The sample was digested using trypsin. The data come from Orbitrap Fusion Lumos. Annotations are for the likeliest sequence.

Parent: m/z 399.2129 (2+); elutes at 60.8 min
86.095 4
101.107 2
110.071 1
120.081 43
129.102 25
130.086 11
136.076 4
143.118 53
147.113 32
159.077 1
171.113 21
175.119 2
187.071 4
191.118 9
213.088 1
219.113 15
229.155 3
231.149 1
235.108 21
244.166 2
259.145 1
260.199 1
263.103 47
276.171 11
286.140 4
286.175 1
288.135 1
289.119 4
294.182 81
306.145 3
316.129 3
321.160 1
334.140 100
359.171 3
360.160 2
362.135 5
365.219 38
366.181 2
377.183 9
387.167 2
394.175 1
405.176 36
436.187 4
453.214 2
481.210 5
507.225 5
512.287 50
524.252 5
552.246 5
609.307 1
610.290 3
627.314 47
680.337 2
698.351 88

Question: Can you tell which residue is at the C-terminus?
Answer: Lysine [K].

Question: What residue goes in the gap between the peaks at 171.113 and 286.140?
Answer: Here the gap is 115.027, a match for aspartate (D) with its residue mass of 115.027.

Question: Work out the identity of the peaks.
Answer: imm K = 101.11, imm F = 120.08, y1-H2O+ = 129.10, y1-NH3+ = 130.09, a2+ = 143.12, y1+ = 147.11, int. AD-CO = 159.08, b2+ = 171.11, int. AD = 187.07, int. FA-CO = 191.12, int. FA = 219.11, int. DF-CO = 235.11, int. DF = 263.10, y2-H2O+ = 276.17, b3+ = 286.14, y2+ = 294.18, int. ADF = 334.14, y3+ = 365.22, int. FAF = 366.18, int. ADFA = 405.18, int. DFAF = 481.21, y4+ = 512.29, y5-H2O+ = 609.31, y5-NH3+ = 610.29, y5+ = 627.31, y6-H2O+ = 680.34, y6+ = 698.35

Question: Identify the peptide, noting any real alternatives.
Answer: VADFAFK
How sure: secure, 99%

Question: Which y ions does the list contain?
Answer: y1, y2, y3, y4, y5 and y6.

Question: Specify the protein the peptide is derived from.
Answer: isocitrate dehydrogenase (NAD(+)) (g.35374, A0A1B6GXP0, Cuerna arida), residues 36 to 42; the same sequence is also encoded elsewhere (other genes: 1).